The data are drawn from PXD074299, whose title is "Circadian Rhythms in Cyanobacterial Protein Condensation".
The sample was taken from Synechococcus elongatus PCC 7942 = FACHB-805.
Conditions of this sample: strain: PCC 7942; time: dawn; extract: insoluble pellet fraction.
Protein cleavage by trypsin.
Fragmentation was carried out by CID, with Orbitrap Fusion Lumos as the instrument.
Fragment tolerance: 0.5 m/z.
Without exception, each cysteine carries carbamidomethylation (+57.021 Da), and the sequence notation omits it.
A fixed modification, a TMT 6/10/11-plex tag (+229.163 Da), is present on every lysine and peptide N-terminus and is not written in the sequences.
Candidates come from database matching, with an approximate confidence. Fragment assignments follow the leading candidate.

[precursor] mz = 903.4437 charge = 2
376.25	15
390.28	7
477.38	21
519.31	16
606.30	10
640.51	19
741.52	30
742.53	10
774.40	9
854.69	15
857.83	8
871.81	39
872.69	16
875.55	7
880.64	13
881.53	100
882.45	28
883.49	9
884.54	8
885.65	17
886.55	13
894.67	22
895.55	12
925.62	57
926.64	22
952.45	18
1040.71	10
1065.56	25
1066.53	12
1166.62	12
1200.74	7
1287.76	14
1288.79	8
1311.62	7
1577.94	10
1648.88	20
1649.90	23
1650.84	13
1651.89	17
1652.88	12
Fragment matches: 376.25 is y1, 477.38 is y2, 640.51 is y3, 741.52 is y4, 854.69 is y5, 925.62 is y6, 1040.71 is y7, 1200.74 is y8, 1287.76 is y9, 390.28 is b1, 519.31 is b2, 606.30 is b3, 881.53 is b5, 952.45 is b6, 1065.56 is b7, 1166.62 is b8, 1311.62 is b9-H2O, 894.67 is p-H2O(2+), 742.53 is y4+i, 882.45 is b5+i, 926.64 is y6+i, 1066.53 is b7+i, 1288.79 is y9+i
First choice: CESCDALTYTK
ID confidence: 99%
Modified residues: only the fixed ones
Elemental formula: C70[13C]8H126N16[15N]2O26S2
Precursor mass error: -0.7 ppm
Share of listed intensity explained: 67%
Bonds covered: 10 of 10
From protein: Acetyl-coenzyme A carboxylase carboxyl transferase subunit beta (accD, Q54776)
Position in protein: 33-43
Organism: Synechococcus elongatus
Precursor neutral mass: 1804.873 Da
Order not fixed by the main ion series: none